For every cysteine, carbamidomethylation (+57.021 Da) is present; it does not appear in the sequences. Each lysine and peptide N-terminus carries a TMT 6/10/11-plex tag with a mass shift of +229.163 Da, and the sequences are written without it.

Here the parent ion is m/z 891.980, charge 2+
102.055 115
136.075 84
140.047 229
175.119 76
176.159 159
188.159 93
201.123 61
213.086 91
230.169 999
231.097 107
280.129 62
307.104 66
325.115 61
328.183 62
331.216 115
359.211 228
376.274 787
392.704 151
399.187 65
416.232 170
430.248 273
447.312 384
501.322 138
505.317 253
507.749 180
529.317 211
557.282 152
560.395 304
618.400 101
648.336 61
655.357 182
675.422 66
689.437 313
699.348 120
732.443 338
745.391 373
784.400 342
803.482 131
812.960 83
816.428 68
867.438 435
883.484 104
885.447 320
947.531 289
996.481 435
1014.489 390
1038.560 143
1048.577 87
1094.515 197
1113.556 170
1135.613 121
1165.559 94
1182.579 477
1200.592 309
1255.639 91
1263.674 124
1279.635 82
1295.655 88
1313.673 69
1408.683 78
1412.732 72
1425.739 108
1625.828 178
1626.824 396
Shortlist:
1. EGITDAYDAIQ(+0.98)K (prob. 99%)
Modifications: deamidation on Q11
Calculated monoisotopic mass: 1781.9453 Da
Backbone bonds with an ion: 9 of 11
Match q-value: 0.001
Source protein: Tetraspanin (NEMVEDRAFT_v1g236446, A7RLE8)
Position in protein: 132-143
Species: Nematostella vectensis
Residues whose order the peaks leave open: T4-D5, Y7-D8
Peak labels: 376.274 (y1), 505.317 (y2), 618.400 (y3), 689.437 (y4), 1038.560 (y7), 359.211 (b1), 416.232 (b2), 529.317 (b3), 745.391 (b5), 816.428 (b6), 1094.515 (b8), 1165.559 (b9), 331.216 (a1), 501.322 (a3), 102.055 (immonium E), 136.075 (immonium Y), 230.169 (cleaved tag)

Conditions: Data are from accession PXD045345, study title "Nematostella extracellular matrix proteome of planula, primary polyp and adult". Taxonomy: Nematostella vectensis. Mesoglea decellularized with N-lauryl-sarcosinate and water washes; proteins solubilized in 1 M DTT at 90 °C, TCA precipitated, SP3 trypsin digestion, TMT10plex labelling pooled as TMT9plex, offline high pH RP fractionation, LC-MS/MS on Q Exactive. Recorded for this sample: material: decellularized mesoglea (extracellular matrix). The proteins had been digested by trypsin. Which instrument? Q Exactive.